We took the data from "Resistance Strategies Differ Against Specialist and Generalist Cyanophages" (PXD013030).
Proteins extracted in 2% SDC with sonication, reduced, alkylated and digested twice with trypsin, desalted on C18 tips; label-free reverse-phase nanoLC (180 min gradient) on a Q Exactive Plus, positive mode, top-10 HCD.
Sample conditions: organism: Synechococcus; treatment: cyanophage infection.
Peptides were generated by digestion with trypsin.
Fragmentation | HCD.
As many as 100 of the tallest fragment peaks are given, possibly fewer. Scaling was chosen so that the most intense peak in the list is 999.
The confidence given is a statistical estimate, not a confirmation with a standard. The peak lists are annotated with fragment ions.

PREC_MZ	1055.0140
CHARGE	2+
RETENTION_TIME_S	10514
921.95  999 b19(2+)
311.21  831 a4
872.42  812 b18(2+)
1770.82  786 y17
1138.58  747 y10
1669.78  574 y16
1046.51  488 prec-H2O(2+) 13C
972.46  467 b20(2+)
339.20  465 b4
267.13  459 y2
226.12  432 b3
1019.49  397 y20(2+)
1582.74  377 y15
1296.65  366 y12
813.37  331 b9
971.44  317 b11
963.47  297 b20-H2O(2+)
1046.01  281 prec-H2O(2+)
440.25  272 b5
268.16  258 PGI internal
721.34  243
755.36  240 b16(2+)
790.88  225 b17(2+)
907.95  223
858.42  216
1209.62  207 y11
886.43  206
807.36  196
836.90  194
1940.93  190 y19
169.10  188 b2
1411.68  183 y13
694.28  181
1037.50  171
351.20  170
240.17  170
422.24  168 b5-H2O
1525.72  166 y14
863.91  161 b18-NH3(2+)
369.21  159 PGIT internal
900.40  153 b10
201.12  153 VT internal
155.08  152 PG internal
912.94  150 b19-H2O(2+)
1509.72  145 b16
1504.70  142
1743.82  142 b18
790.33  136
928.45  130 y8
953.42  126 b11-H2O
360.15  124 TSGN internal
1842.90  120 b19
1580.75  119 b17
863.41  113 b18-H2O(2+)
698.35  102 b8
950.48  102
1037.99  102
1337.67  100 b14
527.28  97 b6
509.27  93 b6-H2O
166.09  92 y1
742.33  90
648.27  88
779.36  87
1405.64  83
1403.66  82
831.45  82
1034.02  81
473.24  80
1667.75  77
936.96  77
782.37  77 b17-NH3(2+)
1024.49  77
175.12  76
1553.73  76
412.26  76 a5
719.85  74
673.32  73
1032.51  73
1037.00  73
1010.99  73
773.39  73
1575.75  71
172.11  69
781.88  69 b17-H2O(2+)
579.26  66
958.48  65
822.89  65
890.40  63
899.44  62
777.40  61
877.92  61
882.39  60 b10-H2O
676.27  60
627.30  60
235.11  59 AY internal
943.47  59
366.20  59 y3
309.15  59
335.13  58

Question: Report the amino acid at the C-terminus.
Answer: Phenylalanine, written F.

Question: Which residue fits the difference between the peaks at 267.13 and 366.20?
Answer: gap=99.07; residue=valine (V); residue mass=99.07

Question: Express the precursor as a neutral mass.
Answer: Result 2108.013 Da; calc: (m/z − 1.00728) × 2.

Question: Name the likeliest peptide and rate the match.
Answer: APGITSGNDSAPLRGDAYVTF
How sure: confident, 99%

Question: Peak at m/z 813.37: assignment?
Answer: m/z 813.37 represents b9, namely the first 9 residues (APGITSGND), charge 1+.

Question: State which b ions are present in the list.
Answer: b2, b3, b4, b5, b6, b8, b9, b10, b11, b14, b16, b17, b18, b19 and b20.

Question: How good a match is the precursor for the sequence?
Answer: Using the theoretical m/z of 1055.0160, one obtains an error of -1.9 ppm.